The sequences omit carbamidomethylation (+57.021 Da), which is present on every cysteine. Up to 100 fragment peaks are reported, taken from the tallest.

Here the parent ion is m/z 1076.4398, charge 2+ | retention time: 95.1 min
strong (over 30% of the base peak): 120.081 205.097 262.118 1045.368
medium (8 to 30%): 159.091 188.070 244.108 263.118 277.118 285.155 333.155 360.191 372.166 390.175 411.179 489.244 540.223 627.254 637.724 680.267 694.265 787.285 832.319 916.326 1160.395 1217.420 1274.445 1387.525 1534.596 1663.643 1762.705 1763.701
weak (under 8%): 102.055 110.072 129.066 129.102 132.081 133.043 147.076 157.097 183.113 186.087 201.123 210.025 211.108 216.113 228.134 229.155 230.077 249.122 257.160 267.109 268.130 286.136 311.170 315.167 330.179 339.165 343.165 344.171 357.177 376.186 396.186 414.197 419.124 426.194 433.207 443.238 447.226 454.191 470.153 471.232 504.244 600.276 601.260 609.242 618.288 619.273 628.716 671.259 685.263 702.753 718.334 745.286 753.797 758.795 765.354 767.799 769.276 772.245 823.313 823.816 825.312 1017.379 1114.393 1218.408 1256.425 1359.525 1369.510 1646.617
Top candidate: LCHESCEEN[+0.9840]GGLFEVGAGW [very strong]
Theoretical neutral mass: 2150.8674 Da
Share of listed intensity explained: 77%
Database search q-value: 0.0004
Species: Homo sapiens
Precursor neutral mass: 2150.865 Da
Residues whose order the peaks leave open: L1-H3
Peak assignments:
imm(E) 102.055
imm(H) 110.072
imm(F) 120.081
int GA 129.066
int VG-CO 129.102
imm(C(cam)) 133.043
int VG 157.097
imm(W) 159.091
int GAG 186.087
y_1 205.097
int GGL 228.134
int N[+0.9840]GG 230.077
y_2-H2O 244.108
int FE-CO 249.122
y_2 262.118
int HE 267.109
int FE 277.118
int VGAG 285.155
y_3 333.155
int EVGA 357.177
y_4-H2O 372.166
int FEV 376.186
y_4 390.175
b_3 411.179
int CEE 419.124
int FEVG 433.207
int GLFE 447.226
y_5 489.244
b_4 540.223
y_6-H2O 600.276
b_5-H2O 609.242
y_6 618.288
b_5 627.254
b_11-H2O++ 628.716
b_11++ 637.724
b_12-H2O++ 685.263
b_12++ 694.265
b_13-H2O++ 758.795
y_7 765.354
b_13++ 767.799
b_6-H2O 769.276
b_6 787.285
b_14-H2O++ 823.313
b_14-H2O++ isotope 823.816
b_14++ 832.319
b_7 916.326
a_8 1017.379
b_8 1045.368
b_9 1160.395
b_10 1217.420
b_11-H2O 1256.425
b_11 1274.445
a_12 1359.525
b_12-H2O 1369.510
b_12 1387.525
b_13 1534.596
b_14-NH3 1646.617
b_14 1663.643
b_15 1762.705
b_15 isotope 1763.701

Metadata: The sample was taken from Homo sapiens. Experimental condition: material: prefrontal cortex, sarkosyl-insoluble filament extract; clinical group: FTLD-TDP type C; extract: sarkosyl-insoluble, chymotrypsin digest; fraction: 2. The peptides result from digestion with chymotrypsin. MS2 spectra: HCD, acquired on Q Exactive Plus.